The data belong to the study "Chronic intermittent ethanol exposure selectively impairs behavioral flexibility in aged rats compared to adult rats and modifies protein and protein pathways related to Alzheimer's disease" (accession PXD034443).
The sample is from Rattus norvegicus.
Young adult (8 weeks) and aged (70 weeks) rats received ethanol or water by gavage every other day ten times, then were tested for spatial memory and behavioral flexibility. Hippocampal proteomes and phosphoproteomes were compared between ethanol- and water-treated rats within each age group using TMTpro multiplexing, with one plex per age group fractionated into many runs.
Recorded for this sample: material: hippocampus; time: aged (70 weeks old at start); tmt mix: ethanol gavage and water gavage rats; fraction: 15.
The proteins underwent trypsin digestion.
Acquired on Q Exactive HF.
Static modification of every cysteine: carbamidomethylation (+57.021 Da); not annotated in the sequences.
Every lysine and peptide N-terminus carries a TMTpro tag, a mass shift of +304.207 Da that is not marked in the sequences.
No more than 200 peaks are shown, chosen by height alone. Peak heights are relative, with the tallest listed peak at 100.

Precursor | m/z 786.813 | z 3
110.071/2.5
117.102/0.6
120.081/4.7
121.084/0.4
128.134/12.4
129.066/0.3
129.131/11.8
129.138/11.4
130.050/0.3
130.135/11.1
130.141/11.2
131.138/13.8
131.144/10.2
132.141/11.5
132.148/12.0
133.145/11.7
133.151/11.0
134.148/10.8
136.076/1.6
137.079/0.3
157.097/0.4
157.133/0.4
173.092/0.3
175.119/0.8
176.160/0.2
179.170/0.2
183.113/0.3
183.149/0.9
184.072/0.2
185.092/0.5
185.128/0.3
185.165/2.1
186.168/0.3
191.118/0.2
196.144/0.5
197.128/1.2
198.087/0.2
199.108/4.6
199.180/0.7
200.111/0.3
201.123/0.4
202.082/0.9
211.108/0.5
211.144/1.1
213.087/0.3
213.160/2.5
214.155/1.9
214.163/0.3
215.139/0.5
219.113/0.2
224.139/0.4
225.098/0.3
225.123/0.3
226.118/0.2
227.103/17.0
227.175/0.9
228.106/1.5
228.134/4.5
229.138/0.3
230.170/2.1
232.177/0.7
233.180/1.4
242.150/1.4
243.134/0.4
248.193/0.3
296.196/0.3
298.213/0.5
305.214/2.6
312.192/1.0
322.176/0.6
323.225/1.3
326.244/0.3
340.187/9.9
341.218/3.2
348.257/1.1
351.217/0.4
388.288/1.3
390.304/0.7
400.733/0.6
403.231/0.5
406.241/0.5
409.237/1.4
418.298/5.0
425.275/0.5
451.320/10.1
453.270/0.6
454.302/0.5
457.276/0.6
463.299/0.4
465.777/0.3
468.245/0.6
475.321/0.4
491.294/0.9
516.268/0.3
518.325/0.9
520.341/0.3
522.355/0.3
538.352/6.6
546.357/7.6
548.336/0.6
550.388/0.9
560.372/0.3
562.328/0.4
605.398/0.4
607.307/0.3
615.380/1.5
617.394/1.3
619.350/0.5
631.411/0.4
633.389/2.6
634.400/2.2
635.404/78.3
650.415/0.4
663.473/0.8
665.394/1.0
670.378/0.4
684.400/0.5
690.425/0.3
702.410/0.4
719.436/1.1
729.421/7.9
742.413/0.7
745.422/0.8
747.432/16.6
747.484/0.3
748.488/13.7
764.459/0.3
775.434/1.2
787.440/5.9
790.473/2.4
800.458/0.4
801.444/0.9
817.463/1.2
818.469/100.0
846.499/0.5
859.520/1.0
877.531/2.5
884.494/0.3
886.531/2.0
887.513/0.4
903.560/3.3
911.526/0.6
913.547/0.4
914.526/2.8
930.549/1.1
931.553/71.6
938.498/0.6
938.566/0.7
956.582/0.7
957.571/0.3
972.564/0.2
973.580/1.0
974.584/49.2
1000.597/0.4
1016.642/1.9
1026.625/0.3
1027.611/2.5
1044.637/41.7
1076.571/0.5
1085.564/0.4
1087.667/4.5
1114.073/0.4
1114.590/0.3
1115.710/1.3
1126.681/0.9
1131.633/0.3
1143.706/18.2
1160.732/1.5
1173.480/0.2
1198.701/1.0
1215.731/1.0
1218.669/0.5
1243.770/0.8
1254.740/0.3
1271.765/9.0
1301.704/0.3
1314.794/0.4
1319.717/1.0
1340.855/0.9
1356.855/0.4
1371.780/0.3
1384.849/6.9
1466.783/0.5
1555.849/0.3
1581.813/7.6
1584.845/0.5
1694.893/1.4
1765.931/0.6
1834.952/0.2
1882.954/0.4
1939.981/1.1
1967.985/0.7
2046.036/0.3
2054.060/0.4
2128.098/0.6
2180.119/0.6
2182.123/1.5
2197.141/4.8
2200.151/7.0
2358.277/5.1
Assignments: y1 at 451.320 | y2 at 538.352 | y3 at 635.404 | y4 at 748.488 | y5 at 877.531 | y6 at 974.584 | y7 at 1087.667 | y8 at 1215.731 | y9 at 1314.794 | b1 at 418.298 | b2 at 546.357 | b3 at 633.389 | b4 at 747.432 | b5 at 818.469 | b6 at 931.553 | b7 at 1044.637 | b8 at 1143.706 | b9 at 1271.765 | b10 at 1384.849 | y2-H2O at 520.341 | y3-H2O at 617.394 | y5-H2O at 859.520 | y6-H2O at 956.582 | y8-NH3 at 1198.701 | b3-H2O at 615.380 | b4-H2O at 729.421 | b5-H2O at 800.458 | b5-NH3 at 801.444 | b6-H2O at 913.547 | b6-NH3 at 914.526 | b7-H2O at 1026.625 | b7-NH3 at 1027.611 | b8-NH3 at 1126.681 | b9-NH3 at 1254.740 | a1 at 390.304 | a3 at 605.398 | a4 at 719.436 | a5 at 790.473 | a6 at 903.560 | a7 at 1016.642 | a8 at 1115.710 | a9 at 1243.770 | a10 at 1356.855 | internal-PS-CO at 157.097 | internal-AL-CO at 157.133 | internal-LP-CO at 183.149 | internal-SN-H2O at 184.072 | internal-PS at 185.092 | internal-AL at 185.128 | internal-LV-CO at 185.165 | internal-PE-CO at 199.108 | internal-LL-CO at 199.180 | internal-SN at 202.082 | internal-LP at 211.144 | internal-LV at 213.160 | internal-QL-CO at 214.155 | internal-EL-CO at 215.139 | internal-EL-H2O at 225.123 | internal-PE at 227.103 | internal-LL at 227.175 | internal-VQ at 228.134 | internal-QL at 242.150 | internal-EL at 243.134 | internal-ALL at 298.213 | internal-LPE-H2O at 322.176 | internal-LLV at 326.244 | internal-LPE at 340.187 | internal-LVQ at 341.218 | internal-LPEL at 453.270 | internal-LLVQ at 454.302 | internal-QLPE at 468.245 | cleaved tag at 305.214 | tag reporter at 128.134 | tag reporter at 129.131 | tag reporter at 129.138 | tag reporter at 130.135 | tag reporter at 130.141 | tag reporter at 131.138 | tag reporter at 131.144 | tag reporter at 132.141 | tag reporter at 132.148 | tag reporter at 133.145 | tag reporter at 133.151 | tag reporter at 134.148 | internal-LV-CO iso1 at 186.168 | internal-PE-CO iso1 at 200.111 | internal-LV iso1 at 214.163 | internal-PE iso1 at 228.106 | internal-VQ iso1 at 229.138
Likeliest peptide: LQSNALLVQLPELPSK 99%
Mods: only the fixed ones
Formula: C95[13C]14H186N22[15N]4O30
Monoisotopic mass: 2357.4179 Da
Share of listed intensity explained: 87%
Cleavages seen: 15 of 15
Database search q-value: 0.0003
Protein match: Sorting nexin 10 (Snx10, A0A8I6APC8)
Protein positions: 72-87
Organism: Rattus norvegicus
Measured neutral mass: 2357.417 Da
Residues whose order the peaks leave open: none